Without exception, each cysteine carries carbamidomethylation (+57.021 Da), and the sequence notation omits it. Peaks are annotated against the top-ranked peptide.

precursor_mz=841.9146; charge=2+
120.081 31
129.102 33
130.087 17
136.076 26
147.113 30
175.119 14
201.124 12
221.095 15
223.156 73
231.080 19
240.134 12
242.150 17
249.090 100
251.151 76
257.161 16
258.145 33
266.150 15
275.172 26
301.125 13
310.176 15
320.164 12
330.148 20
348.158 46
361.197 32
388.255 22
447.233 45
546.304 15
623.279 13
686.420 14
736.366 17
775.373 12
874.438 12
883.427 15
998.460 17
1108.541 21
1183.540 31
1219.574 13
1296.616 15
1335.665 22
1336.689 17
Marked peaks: 147.11 [y1 +K], 310.18 [y2 +Y], 546.30 [y4 +VH], 775.37 [y6 +ND], 874.44 [y7 +V], 1108.54 [y9 +SF], 1335.67 [y11 +VQ], 249.09 [b2 +M(ox)T], 348.16 [b3 +V], 129.10 [y1-H2O], 130.09 [y1-NH3], 231.08 [b2-H2O], 330.15 [b3-H2O], 1219.57 [b11-NH3], 221.10 [a2], 320.16 [a3], 201.12 [internal TV], 120.08 [imm F], 136.08 [imm Y]
Interpretation: M(ox)TVVQSFVNDVHYK
Probability correct: 99%
Modified residues: oxidation on M1; Elemental formula: C75H115N19O23S; Precursor error: +0.7 ppm; Explained intensity: 47%; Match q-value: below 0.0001; Precursor neutral mass: 1681.815 Da
Another precursor seems to contribute: HLQEDLFDGQIIQK, 2+, precursor 842.44. Ions: 251.15 [b2], 275.17 [y2], 388.26 [y3], 623.28 [b5], 686.42 [y6], 736.37 [b6], 883.43 [b7], 998.46 [b8], 1183.54 [b10], 1296.62 [b11]

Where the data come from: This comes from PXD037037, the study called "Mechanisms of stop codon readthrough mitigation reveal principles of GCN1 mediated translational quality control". Species listed for the study: Caenorhabditis elegans and Homo sapiens. The protein sample was treated with trypsin for digestion. Precursors were fragmented using HCD; instrument: Q Exactive HF.